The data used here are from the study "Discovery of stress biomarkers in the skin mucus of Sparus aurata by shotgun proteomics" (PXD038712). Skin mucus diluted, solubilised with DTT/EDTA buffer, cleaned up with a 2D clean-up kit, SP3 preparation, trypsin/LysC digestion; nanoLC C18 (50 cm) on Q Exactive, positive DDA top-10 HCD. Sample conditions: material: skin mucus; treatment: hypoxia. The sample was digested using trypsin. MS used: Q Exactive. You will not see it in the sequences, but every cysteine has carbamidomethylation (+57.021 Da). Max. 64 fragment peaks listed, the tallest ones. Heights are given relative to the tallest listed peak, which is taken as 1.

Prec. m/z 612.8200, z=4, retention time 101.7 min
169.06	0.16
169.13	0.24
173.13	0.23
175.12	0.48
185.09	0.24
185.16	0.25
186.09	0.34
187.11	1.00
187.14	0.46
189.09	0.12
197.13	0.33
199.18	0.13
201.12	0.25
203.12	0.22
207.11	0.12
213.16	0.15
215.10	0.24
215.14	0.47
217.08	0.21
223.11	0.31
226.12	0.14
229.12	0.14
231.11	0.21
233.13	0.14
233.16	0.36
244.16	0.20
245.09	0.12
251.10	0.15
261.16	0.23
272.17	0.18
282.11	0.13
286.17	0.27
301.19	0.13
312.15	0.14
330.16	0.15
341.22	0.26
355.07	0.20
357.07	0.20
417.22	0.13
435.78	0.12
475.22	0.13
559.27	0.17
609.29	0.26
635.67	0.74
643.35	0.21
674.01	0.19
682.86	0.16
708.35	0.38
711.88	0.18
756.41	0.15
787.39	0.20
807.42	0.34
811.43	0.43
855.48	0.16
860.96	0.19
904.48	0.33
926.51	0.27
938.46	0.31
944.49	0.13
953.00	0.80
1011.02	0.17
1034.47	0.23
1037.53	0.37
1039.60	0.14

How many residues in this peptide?
21 residues in total.

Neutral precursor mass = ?
It is 2447.251 Da, since (m/z − 1.00728) × 4 gives that value.

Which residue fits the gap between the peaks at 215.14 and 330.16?
The residue mass of aspartate (D) is 115.03, which matches the gap of 115.02.

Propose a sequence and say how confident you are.
LTDVDPSVAQHYHDILLEARR 0.99

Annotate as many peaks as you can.
175.12 (y1+); 435.78 (y7++); 643.35 (y10++); 711.88 (y11++); 811.43 (y13++); 860.96 (y14++); 904.48 (y15++); 953.00 (y16++); 635.67 (y16+++); 674.01 (y17+++); 215.14 (b2+); 330.16 (b3+); 944.49 (y16-NH3++); 197.13 (b2-H2O+); 312.15 (b3-H2O+); 187.14 (a2+)

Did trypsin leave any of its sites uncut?
Yes; the enzyme missed 1, after R20.

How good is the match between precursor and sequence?
The computed m/z is 612.8212; the error is therefore -2.0 ppm.

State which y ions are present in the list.
y1, y7, y10, y11, y13, y14, y15, y16 and y17.